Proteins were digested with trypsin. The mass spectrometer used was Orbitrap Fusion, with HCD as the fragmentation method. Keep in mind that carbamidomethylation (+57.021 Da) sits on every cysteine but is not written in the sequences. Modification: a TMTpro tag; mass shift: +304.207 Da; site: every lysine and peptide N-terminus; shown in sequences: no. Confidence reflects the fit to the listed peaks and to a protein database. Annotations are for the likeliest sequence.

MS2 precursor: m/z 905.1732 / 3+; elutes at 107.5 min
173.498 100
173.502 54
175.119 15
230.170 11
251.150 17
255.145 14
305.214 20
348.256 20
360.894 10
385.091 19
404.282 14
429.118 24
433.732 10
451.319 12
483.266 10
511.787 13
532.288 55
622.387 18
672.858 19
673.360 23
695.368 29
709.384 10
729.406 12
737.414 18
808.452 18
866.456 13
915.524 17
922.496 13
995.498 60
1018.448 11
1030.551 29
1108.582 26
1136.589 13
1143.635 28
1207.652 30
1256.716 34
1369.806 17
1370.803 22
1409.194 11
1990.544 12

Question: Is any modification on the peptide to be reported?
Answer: Negative.

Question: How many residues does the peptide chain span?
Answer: The peptide has 22 residues.

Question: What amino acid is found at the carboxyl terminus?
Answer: R, arginine.

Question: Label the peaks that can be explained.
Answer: 175.12 -> y1, 305.21 -> whole tag, 622.39 -> b3, 672.86 -> b9^2, 673.36 -> b9^2 13C, 729.41 -> b10^2, 737.41 -> b4, 866.46 -> b5, 915.52 -> y9, 995.50 -> b6, 1030.55 -> y10, 1108.58 -> b7, 1143.64 -> y11, 1207.65 -> b8, 1256.72 -> y12, 1369.81 -> y13, 1370.80 -> y13 13C

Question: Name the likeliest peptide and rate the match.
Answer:
  FVADEELVHLLLDEVVASAALR: confident, 98%

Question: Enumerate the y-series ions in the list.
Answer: y1, y9, y10, y11, y12 and y13.

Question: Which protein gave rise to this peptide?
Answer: Vacuolar protein sorting-associated protein 51 homolog (Vps51, A6HZC7), residues 742 to 763.

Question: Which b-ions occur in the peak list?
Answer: b3, b4, b5, b6, b7, b8, b9 and b10.